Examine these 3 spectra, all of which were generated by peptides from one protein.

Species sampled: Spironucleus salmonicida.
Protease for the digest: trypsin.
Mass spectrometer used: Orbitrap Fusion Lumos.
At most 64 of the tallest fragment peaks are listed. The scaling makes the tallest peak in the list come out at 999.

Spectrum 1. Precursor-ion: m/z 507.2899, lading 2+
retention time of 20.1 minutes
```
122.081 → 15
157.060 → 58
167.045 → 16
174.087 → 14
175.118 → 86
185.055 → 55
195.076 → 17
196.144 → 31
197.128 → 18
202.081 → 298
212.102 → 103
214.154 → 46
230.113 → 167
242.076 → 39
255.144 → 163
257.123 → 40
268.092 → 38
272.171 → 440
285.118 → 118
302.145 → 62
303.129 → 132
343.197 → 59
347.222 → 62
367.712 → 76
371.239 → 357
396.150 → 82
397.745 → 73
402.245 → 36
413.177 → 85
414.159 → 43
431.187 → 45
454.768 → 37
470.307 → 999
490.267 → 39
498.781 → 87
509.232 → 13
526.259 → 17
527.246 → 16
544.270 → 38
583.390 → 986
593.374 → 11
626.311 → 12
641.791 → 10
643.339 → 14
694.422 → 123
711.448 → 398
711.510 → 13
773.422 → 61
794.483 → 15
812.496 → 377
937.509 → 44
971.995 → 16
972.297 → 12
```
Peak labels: {"a2": 174.09, "y1": 175.12, "b2-NH3": 185.06, "internal-VP": 197.13, "b2": 202.08, "internal-TQ-H2O": 212.10, "internal-TQ": 230.11, "y2-NH3": 255.14, "y2": 272.17, "b3-H2O": 285.12, "b3": 303.13, "internal-TQI": 343.20, "y3": 371.24, "y7-H2O++": 397.75, "b4-H2O": 413.18, "b4-NH3": 414.16, "b4": 431.19, "y8-H2O++": 454.77, "y4": 470.31, "b5-H2O": 526.26, "b5-NH3": 527.25, "b5": 544.27, "y5": 583.39, "b6-NH3": 626.31, "b6": 643.34, "y6-NH3": 694.42, "y6": 711.45, "y7-H2O": 794.48, "y7": 812.50}
Peptide call: SNTQIVVPR
How sure: almost certain, 99%
Competing matches: nothing close

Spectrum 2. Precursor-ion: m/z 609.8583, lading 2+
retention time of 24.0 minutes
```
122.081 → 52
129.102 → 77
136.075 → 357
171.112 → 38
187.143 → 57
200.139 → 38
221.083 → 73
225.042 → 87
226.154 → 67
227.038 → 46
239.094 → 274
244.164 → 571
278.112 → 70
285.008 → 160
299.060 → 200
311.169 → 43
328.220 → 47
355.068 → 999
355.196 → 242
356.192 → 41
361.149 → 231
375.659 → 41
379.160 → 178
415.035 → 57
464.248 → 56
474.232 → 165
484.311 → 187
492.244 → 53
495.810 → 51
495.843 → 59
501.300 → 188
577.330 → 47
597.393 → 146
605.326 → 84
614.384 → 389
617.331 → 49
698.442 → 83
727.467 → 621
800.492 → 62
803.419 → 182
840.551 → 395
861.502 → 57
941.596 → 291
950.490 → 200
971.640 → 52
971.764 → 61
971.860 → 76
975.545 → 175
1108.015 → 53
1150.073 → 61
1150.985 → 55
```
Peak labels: {"y1-H2O": 129.10, "Imm-Y": 136.08, "y2-H2O": 226.15, "y2": 244.16, "b3": 278.11, "internal-TLL": 328.22, "y3-H2O": 355.20, "b4-H2O": 361.15, "b4": 379.16, "a5": 464.25, "b5-H2O": 474.23, "internal-LIKE": 484.31, "b5": 492.24, "y4": 501.30, "a6": 577.33, "b6": 605.33, "y5": 614.38, "y6": 727.47, "y7": 840.55, "y8": 941.60, "b9": 975.55}
Peptide call: GGYTLLIKEPK
How sure: almost certain, 99%
Competing matches: nothing close

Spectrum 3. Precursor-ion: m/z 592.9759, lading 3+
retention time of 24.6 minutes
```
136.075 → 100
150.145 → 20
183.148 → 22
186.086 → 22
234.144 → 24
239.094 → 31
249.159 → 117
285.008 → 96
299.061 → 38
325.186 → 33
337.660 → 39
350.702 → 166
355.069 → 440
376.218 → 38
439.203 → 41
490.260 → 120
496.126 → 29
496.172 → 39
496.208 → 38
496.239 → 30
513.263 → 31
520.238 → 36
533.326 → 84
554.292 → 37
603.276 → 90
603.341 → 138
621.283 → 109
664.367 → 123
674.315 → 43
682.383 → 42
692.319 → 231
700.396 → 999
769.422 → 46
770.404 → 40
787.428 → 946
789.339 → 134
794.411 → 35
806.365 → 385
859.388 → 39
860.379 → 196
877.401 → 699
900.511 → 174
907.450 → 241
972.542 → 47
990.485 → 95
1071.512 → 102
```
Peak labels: {"internal-AN": 186.09, "internal-PLN": 325.19, "b6-H2O++": 337.66, "y6++": 350.70, "y3": 376.22, "b8++": 439.20, "y4": 490.26, "b4": 520.24, "internal-PLNTQ": 554.29, "b5-H2O": 603.28, "y5": 603.34, "b5": 621.28, "b6-H2O": 674.32, "y6-H2O": 682.38, "b6": 692.32, "y6": 700.40, "y7-H2O": 769.42, "y7-NH3": 770.40, "y7": 787.43, "b7-NH3": 789.34, "b7": 806.37, "b8-H2O": 859.39, "b8-NH3": 860.38, "b8": 877.40, "y8": 900.51, "b9": 990.49}
Peptide call: KDEFTANALSPLNTQK
How sure: almost certain, 99%
Competing matches: nothing close

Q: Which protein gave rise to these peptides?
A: Ubiquitin-like 1-activating enzyme E1A (SS50377_16749, V6LGR4).

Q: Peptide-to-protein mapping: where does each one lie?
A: KDEFTANALSPLNTQK (79-94), GGYTLLIKEPK (273-283), SNTQIVVPR (575-583).

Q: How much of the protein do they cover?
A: Coverage 4% (36/1018 residues).